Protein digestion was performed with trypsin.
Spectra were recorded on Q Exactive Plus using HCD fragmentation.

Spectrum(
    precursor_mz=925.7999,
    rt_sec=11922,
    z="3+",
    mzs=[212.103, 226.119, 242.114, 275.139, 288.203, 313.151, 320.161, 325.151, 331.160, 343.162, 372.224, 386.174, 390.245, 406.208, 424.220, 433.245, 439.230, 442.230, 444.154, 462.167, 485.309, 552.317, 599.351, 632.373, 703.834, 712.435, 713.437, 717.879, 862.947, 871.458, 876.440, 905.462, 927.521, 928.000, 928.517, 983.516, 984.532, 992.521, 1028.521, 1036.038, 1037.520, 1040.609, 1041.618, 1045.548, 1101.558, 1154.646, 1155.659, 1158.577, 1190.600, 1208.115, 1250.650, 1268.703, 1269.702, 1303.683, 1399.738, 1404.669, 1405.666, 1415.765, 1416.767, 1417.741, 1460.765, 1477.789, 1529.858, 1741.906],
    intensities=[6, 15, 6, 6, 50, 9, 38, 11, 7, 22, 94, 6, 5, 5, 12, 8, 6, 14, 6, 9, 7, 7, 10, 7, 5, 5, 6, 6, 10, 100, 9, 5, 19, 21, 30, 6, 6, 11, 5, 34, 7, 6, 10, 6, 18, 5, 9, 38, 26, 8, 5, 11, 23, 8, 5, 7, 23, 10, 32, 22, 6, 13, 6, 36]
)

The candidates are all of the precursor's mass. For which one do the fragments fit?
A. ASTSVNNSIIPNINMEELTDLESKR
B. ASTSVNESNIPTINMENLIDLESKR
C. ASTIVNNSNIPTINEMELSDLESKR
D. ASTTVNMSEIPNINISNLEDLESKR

D.

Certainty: 99%
What each peak is:
y3 390.245
y5 632.373
y7 876.440
y10 1190.600
y11 1303.683
y15 1741.906
y15^2 871.458
y16^2 928.000
y17^2 992.521
y18^2 1036.038
y19^2 1101.558
y20^2 1158.577
y21^2 1208.115
y15-NH3^2 862.947
y17-H2O^2 983.516
b3-H2O 242.114
b4-H2O 343.162
b5-H2O 442.230
internal-PN 212.103
internal-PNIN 439.230
internal-NMSE 462.167
internal-PNINI 552.317
Likely interfering peptide: TAFIFNNLSQLNIPQK/2 at m/z 924.51, with b3 320.161, y3 372.224, b4 433.245, y4 485.309, y5 599.351, y6 712.435, y8 927.521, y9 1040.609, y10 1154.646, y11 1268.703, y12 1415.765